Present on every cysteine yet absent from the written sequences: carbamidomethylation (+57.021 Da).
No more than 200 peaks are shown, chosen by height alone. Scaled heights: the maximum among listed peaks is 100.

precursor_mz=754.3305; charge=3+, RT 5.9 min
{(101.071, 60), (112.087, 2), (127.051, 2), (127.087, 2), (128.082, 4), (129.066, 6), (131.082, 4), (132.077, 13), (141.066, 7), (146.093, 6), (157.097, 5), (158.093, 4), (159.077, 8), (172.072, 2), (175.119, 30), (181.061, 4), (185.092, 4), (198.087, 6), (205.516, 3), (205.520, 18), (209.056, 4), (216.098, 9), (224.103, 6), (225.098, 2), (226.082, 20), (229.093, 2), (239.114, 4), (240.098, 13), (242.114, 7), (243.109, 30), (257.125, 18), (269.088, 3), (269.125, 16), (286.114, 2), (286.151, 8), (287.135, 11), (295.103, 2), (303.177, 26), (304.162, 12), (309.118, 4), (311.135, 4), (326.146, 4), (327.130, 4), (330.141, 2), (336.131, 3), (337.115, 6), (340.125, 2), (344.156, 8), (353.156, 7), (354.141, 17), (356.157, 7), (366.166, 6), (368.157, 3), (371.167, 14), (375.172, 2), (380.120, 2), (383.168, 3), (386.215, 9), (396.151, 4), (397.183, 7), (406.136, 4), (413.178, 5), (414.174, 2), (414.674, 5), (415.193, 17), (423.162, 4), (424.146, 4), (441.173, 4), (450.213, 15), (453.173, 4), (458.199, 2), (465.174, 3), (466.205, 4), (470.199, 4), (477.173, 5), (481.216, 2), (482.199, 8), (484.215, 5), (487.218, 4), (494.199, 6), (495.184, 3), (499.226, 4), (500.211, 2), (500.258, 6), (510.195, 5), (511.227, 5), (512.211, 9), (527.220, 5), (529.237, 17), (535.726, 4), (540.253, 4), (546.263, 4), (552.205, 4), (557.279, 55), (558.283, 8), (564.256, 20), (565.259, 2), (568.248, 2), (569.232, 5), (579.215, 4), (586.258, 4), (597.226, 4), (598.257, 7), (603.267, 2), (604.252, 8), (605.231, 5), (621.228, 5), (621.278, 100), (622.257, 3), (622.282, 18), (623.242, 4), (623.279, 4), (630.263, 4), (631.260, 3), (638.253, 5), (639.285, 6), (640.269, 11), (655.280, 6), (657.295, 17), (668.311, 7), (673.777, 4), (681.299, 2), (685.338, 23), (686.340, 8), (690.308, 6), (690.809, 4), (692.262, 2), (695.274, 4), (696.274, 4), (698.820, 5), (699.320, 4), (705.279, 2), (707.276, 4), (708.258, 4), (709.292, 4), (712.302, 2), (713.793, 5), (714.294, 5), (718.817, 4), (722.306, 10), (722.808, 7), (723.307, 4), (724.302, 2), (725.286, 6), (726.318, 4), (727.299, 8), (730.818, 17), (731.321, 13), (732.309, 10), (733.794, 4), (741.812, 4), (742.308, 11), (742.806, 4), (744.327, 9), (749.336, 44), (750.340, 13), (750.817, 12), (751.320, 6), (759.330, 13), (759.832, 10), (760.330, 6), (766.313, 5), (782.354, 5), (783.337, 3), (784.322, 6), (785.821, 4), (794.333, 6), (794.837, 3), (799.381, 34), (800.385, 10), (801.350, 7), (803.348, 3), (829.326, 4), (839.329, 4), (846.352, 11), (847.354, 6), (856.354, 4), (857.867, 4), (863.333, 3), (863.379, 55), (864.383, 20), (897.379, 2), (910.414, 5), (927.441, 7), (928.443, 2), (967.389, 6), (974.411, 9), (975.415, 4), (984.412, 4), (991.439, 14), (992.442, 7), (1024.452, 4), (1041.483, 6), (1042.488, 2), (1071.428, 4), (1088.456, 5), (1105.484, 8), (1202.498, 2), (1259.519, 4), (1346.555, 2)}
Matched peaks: y1 175.119 | y2 303.177 | y3 450.213 | y4 564.256 | y5 621.278 | y6 749.336 | y6^2+ 375.172 | y7 863.379 | y8 991.439 | y9 1105.484 | y13^2+ 730.818 | y14^2+ 759.330 | b2 159.077 | b3 287.135 | b4 415.193 | b5 529.237 | b6 657.295 | b7 744.327 | b8 801.350 | y1-NH3 158.093 | y2-NH3 286.151 | y3-CH4SO 386.215 | y4-CH4SO 500.258 | y5-CH4SO 557.279 | y5-NH3 604.252 | y6-CH4SO 685.338 | y6-NH3 732.309 | y7-CH4SO 799.381 | y7-NH3 846.352 | y8-CH4SO 927.441 | y8-NH3 974.411 | y9-CH4SO 1041.483 | y9-NH3 1088.456 | y10-NH3 1202.498 | y11-NH3 1259.519 | y11-NH3^2+ 630.263 | y12-NH3 1346.555 | y12-NH3^2+ 673.777 | y13-CH4SO^2+ 698.820 | y13-NH3^2+ 722.306 | y14-NH3^2+ 750.817 | y15-NH3^2+ 794.333 | y16-H2O^2+ 857.867 | b2-H2O 141.066 | b3-H2O 269.125 | b4-H2O 397.183 | b5-H2O 511.227 | b5-NH3 512.211 | b6-H2O 639.285 | b6-NH3 640.269 | b7-H2O 726.318 | b7-NH3 727.299 | b8-H2O 783.337 | b8-NH3 784.322 | b11-H2O 1024.452 | a2 131.082 | PS-CO internal 157.097 | GN internal 172.072 | PS internal 185.092 | SQ-H2O internal 198.087 | SQ internal 216.098 | SGP-H2O internal 224.103 | NN internal 229.093 | SGP internal 242.114 | QN internal 243.109 | QQ internal 257.125 | GNN internal 286.114 | SQQ-H2O internal 326.146 | NQS internal 330.141 | SQQ internal 344.156 | PSGN internal 356.157 | QQN internal 371.167 | GNNQ internal 414.174 | SQQN internal 458.199 | PSGNN internal 470.199 | QQNQ internal 499.226 | PSGNNQ internal 598.257 | Imm-Q 101.071 | Imm-R-NH3 112.087 | y5-CH4SO isotope 558.283 | y4 isotope 565.259 | y5 isotope 622.282 | y5 2nd isotope 623.279 | y6-CH4SO isotope 686.340 | y13-CH4SO^2+ isotope 699.320 | y13-NH3^2+ isotope 722.808 | y13-NH3^2+ 2nd isotope 723.307 | y13^2+ isotope 731.321 | y6 isotope 750.340 | y14-NH3^2+ isotope 751.320 | y14^2+ isotope 759.832 | y14^2+ 2nd isotope 760.330 | y15-NH3^2+ isotope 794.837 | y7-CH4SO isotope 800.385 | y7-NH3 isotope 847.354 | y7 isotope 864.383 | y8-CH4SO isotope 928.443 | y8-NH3 isotope 975.415 | y8 isotope 992.442 | y9-CH4SO isotope 1042.488
Possible identities:
- ASQQNQSGPSGNNQNQGNM(ox)QR	very high, 99%
Theoretical neutral mass: 2259.9635 Da
Mass error: +2.7 ppm
Share of listed intensity explained: 70%
Backbone bonds with an ion: 16 of 20
Organism: Homo sapiens
Measured neutral mass: 2259.970 Da
Residues whose order the peaks leave open: A1-S2, P9-N12

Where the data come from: Taxonomy: Homo sapiens. Experimental condition: strain: HEK293; material: cells; method: SILAC labelling; fraction: 14. Fragmentation = HCD.